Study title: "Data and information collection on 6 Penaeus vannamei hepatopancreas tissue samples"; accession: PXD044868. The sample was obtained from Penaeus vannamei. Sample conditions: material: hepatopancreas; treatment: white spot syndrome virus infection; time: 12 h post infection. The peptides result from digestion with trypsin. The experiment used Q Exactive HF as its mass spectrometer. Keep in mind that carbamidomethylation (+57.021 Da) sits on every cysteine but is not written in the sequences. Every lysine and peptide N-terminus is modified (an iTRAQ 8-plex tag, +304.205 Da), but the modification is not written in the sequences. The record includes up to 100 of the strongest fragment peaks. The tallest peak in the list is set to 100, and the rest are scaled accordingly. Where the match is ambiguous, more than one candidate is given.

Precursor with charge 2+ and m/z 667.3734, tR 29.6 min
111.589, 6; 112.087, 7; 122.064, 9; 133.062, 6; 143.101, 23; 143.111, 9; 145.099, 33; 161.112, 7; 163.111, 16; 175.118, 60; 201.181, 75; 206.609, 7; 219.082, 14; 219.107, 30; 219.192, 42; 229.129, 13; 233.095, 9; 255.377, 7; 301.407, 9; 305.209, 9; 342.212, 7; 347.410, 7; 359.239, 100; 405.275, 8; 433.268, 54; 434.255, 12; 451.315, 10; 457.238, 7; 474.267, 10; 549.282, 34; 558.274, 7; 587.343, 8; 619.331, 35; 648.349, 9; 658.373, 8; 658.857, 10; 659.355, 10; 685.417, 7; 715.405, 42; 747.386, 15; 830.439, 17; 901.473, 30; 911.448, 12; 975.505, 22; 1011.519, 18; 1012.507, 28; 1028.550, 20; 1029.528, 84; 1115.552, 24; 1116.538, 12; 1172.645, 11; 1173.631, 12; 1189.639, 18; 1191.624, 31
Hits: {"QADQLDLAR": "very high"}
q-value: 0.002; Source protein: Uncharacterized protein (C7M84_001777, A0A3R7PQK0); Residues: 182-190; Neutral mass: 1332.732 Da; Order not shown by the fragments: L7-A8
Explained peaks:
m/z 112.09: imm(R-NH3)
m/z 175.12: y1
m/z 229.13: y2-NH3
m/z 305.21: cleaved tag
m/z 342.21: y3-NH3
m/z 359.24: y3
m/z 405.28: a1
m/z 433.27: b1
m/z 457.24: y4-NH3
m/z 474.27: y4
m/z 587.34: y5
m/z 619.33: b3
m/z 658.37: p-H2O^2
m/z 658.86: p-NH3^2
m/z 659.36: p-NH3^2 iso1
m/z 715.41: y6
m/z 747.39: b4
m/z 830.44: y7
m/z 901.47: y8
m/z 975.51: b6